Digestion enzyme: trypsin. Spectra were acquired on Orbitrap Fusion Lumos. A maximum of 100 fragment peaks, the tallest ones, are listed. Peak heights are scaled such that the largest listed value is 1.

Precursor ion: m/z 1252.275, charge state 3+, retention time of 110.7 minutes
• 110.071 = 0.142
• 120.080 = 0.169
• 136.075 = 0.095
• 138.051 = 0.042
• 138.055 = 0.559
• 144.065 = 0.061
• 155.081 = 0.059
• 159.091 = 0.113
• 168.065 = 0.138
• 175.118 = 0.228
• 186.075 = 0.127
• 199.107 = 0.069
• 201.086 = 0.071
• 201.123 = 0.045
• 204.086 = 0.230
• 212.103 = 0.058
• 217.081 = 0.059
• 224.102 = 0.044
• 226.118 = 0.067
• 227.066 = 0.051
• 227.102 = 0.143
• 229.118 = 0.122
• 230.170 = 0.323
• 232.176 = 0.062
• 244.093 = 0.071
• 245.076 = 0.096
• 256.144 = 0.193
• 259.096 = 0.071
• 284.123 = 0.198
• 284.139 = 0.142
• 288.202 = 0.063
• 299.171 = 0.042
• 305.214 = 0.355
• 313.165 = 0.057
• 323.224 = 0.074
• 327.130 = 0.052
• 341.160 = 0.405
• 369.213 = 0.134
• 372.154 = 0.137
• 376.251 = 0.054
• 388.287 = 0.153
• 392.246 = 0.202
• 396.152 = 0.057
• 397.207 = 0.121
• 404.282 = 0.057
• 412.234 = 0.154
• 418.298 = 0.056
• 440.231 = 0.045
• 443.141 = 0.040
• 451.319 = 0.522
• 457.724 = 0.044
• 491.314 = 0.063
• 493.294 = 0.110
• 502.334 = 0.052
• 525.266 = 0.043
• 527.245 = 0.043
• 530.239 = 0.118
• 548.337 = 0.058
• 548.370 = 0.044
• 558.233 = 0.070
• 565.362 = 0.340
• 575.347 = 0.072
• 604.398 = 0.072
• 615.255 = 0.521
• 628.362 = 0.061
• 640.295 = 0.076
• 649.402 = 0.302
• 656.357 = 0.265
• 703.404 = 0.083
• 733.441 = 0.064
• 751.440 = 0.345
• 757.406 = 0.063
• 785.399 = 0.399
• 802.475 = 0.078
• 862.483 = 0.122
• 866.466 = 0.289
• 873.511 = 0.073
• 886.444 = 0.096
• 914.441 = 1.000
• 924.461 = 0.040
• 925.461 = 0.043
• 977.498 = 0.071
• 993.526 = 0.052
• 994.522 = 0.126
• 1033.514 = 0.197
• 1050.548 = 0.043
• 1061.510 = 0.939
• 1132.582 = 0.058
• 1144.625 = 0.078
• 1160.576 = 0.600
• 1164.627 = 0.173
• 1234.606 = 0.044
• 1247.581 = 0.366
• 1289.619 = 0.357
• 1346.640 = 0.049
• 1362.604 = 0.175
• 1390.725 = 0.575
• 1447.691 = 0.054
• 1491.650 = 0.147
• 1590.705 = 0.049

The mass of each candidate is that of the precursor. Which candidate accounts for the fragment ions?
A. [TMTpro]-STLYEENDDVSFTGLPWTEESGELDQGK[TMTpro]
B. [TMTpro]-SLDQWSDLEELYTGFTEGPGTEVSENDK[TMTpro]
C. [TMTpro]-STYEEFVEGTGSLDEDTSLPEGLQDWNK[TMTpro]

C, that is, [TMTpro]-STYEEFVEGTGSLDEDTSLPEGLQDWNK[TMTpro]. Matches (b and y ions) = 4 for A, 2 for B and 17 for C.

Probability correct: 99%
What each peak is: 451.32 = y1, 565.36 = y2, 751.44 = y3, 866.47 = y4, 994.52 = y5, 1164.63 = y7, 1390.73 = y9, 392.25 = b1, 493.29 = b2, 656.36 = b3, 785.40 = b4, 914.44 = b5, 1061.51 = b6, 1160.58 = b7, 1289.62 = b8, 1346.64 = b9, 1447.69 = b10, 548.34 = y2-NH3, 977.50 = y5-NH3, 628.36 = a3, 757.41 = a4, 886.44 = a5, 1033.51 = a6, 1132.58 = a7, 199.11 = int PE-CO, 201.12 = int SL, 217.08 = int DT, 227.07 = int DE-H2O, 227.10 = int PE, 229.12 = int VE, 244.09 = int QD, 245.08 = int DE, 284.12 = int PEG, 299.17 = int GLQ, 397.21 = int LPEG, 525.27 = int PEGLQ, 640.30 = int PEGLQD, 120.08 = F immonium, 136.08 = Y immonium, 159.09 = W immonium, 305.21 = cleaved tag